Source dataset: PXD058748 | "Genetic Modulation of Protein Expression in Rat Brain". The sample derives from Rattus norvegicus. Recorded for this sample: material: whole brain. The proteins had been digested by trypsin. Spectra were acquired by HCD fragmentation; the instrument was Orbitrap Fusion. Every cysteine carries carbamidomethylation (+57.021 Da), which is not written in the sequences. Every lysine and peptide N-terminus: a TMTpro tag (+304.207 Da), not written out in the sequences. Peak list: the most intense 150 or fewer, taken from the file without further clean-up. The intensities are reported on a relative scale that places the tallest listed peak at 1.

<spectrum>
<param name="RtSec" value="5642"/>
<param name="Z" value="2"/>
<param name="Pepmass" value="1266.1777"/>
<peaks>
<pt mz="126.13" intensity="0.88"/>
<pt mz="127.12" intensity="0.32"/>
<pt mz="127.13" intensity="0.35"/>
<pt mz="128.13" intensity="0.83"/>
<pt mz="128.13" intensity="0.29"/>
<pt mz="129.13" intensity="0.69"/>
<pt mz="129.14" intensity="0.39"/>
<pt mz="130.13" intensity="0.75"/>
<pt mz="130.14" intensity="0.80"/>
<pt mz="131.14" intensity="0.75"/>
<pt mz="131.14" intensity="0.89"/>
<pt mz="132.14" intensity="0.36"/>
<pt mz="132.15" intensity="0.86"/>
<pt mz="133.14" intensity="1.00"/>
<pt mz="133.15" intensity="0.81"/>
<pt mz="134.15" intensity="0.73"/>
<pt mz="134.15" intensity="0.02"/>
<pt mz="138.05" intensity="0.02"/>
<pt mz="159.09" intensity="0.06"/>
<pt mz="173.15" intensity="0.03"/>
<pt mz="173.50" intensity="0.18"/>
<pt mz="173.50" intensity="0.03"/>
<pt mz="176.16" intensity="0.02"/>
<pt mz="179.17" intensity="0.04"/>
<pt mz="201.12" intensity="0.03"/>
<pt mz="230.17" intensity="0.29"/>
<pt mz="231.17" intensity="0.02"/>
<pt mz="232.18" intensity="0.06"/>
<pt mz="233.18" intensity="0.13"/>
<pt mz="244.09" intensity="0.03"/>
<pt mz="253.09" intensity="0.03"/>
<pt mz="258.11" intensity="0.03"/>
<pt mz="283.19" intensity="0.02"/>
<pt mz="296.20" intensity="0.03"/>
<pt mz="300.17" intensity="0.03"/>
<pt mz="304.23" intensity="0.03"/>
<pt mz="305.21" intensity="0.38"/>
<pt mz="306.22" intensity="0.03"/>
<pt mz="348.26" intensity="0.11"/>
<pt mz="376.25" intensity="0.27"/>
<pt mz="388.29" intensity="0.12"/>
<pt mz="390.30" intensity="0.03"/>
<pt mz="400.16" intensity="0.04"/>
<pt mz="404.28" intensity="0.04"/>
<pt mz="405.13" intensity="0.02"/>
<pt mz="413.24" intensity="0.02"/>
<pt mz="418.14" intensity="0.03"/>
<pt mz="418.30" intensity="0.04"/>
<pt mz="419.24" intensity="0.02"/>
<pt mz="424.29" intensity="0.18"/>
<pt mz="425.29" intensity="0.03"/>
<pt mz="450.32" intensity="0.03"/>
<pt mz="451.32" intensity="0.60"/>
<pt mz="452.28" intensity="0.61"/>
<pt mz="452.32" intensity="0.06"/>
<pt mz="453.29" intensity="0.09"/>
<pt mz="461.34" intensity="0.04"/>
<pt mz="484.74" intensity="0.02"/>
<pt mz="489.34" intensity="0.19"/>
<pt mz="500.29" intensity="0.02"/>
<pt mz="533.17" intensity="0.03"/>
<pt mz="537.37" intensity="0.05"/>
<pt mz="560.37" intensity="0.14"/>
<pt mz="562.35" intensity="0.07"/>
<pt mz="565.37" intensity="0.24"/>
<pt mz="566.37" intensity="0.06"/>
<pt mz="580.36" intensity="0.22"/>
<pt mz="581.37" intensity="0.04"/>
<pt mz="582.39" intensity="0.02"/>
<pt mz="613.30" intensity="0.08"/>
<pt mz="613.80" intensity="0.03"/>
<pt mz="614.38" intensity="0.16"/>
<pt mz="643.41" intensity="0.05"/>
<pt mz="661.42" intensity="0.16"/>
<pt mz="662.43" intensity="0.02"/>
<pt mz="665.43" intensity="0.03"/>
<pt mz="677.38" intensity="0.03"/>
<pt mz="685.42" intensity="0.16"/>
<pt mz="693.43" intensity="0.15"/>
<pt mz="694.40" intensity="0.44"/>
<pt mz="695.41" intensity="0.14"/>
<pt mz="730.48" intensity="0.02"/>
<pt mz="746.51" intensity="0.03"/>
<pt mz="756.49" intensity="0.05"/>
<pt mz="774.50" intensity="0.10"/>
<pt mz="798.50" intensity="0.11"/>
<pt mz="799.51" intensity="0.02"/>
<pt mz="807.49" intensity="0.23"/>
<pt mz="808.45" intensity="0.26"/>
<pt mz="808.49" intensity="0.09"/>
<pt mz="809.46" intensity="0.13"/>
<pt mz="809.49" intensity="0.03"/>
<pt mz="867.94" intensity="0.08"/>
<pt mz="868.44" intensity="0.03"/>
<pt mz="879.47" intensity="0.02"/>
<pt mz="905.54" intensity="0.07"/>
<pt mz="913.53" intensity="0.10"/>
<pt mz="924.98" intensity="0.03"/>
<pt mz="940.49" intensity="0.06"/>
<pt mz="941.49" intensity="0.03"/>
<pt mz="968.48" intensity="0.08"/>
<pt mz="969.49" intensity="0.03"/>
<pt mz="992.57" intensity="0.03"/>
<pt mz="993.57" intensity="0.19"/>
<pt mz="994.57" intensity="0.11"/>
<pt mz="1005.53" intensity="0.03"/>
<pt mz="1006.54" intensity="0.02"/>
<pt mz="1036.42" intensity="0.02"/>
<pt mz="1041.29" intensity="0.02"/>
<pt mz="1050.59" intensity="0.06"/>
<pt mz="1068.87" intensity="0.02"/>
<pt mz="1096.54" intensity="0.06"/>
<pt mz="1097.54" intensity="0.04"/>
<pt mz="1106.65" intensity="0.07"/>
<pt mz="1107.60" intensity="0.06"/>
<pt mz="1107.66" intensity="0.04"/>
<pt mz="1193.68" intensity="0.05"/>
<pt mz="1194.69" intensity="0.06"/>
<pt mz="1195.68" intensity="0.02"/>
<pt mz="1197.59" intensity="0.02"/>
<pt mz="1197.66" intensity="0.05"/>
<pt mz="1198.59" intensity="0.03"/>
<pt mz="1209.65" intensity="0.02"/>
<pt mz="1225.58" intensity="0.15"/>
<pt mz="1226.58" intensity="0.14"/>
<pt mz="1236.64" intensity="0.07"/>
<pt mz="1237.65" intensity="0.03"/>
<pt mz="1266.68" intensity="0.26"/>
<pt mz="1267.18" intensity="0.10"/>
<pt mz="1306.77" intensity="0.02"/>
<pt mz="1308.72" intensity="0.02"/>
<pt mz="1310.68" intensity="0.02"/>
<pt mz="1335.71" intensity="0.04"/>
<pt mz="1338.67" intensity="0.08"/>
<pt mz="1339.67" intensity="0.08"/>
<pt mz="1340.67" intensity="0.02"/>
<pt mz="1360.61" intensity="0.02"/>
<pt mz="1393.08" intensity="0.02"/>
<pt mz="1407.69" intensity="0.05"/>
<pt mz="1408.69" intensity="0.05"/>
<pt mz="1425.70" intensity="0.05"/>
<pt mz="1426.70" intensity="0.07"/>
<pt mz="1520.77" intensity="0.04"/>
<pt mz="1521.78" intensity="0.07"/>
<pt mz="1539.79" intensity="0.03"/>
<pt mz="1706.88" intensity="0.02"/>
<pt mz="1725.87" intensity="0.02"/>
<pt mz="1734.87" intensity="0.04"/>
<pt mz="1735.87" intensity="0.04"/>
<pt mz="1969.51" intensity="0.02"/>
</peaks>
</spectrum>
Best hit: FLQDCQELSLWINEK (firm)
PTMs: only the fixed ones | Elemental formula: C102[13C]14H181N23[15N]4O33S | Calculated monoisotopic mass: 2530.3387 Da | Error: +0.9 ppm | Share of listed intensity explained: 79% | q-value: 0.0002 | Source protein: Spectrin beta chain (Sptbn1, A6JQC5) | Protein positions: 1280-1294 | Neutral mass: 2530.341 Da | Order not fixed by the main ion series: none
Identified fragments: reporter at 126.13, reporter at 127.12, reporter at 127.13, reporter at 128.13, reporter at 128.13, reporter at 129.13, reporter at 129.14, reporter at 130.13, reporter at 130.14, reporter at 131.14, reporter at 131.14, reporter at 132.14, reporter at 132.15, reporter at 133.14, reporter at 133.15, reporter at 134.15, reporter at 134.15, W immonium at 159.09, internal-LS at 201.12, internal-QD at 244.09, internal-QE at 258.11, internal-LW at 300.17, intact tag at 305.21, intact tag isotope at 306.22, internal-CQE at 418.14, a_1 at 424.29, a_1 isotope at 425.29, y_1 at 451.32, b_1 at 452.28, y_1 isotope at 452.32, b_1 isotope at 453.29, internal-LSLW at 500.29, internal-DCQE at 533.17, a_2 at 537.37, y_2-H2O at 562.35, b_2 at 565.37, b_2 isotope at 566.37, y_2 at 580.36, y_2 isotope at 581.37, a_3 at 665.43, y_3-NH3 at 677.38, b_3 at 693.43, y_3 at 694.40, y_3 isotope at 695.41, y_4 at 807.49, b_4 at 808.45, y_4 isotope at 808.49, b_4 isotope at 809.46, y_4 2nd isotope at 809.49, a_5 at 940.49, a_5 isotope at 941.49, b_5 at 968.48, b_5 isotope at 969.49, y_5 at 993.57, y_5 isotope at 994.57, b_6 at 1096.54, b_6 isotope at 1097.54, y_6 at 1106.65, y_6 isotope at 1107.66, y_7 at 1193.68, y_7 isotope at 1194.69, y_7 2nd isotope at 1195.68, a_7 at 1197.59, b_7 at 1225.58, b_7 isotope at 1226.58, y_8 at 1306.77, a_8 at 1310.68, b_8 at 1338.67, b_8 isotope at 1339.67, b_8 2nd isotope at 1340.67, b_9-H2O at 1407.69, b_9-H2O isotope at 1408.69, b_9 at 1425.70, b_9 isotope at 1426.70, b_10-H2O at 1520.77, b_10-H2O isotope at 1521.78